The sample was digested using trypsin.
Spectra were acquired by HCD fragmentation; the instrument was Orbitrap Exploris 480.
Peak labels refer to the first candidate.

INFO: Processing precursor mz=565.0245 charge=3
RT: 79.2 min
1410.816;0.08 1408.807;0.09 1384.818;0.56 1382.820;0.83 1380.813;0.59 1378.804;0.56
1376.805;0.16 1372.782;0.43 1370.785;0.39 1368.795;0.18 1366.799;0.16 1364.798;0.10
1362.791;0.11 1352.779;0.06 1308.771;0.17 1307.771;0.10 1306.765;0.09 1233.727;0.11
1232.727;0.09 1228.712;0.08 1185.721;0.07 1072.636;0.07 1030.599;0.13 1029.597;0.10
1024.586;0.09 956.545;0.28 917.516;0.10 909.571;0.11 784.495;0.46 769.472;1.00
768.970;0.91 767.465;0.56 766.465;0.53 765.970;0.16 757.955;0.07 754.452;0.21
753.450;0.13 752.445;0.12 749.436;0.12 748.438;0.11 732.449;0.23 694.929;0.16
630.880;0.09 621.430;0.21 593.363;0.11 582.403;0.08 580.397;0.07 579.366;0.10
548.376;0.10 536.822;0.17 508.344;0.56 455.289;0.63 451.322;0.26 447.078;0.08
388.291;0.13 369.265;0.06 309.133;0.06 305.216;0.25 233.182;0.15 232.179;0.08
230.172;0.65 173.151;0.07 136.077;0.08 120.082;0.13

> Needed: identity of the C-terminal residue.
The residue is lysine (K).

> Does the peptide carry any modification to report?
Yes, report a TMTpro tag on the N-terminus, a TMTpro tag on K1 and a TMTpro tag on K7.

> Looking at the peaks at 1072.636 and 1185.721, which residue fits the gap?
The separation is 113.085, consistent with leucine or isoleucine (L/I) at residue mass 113.084.

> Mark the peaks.
- y1 +K[TMTpro], 451.32
- y2 +G, 508.34
- y3 +L, 621.43
- y4 +Y, 784.50
- y6 +GD, 956.55
- b1^2 +[TMTpro]-K[TMTpro], 369.27
- b3 +GD, 909.57
- b3^2, 455.29
- b4 +Y, 1072.64
- b4^2, 536.82
- b5 +L, 1185.72
- b5^2, 593.36
- y4-NH3, 767.47
- imm(Y), 136.08
- whole tag, 305.22

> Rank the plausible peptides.
[TMTpro]-K[TMTpro]GDYLGK[TMTpro]
Estimated probability: 95%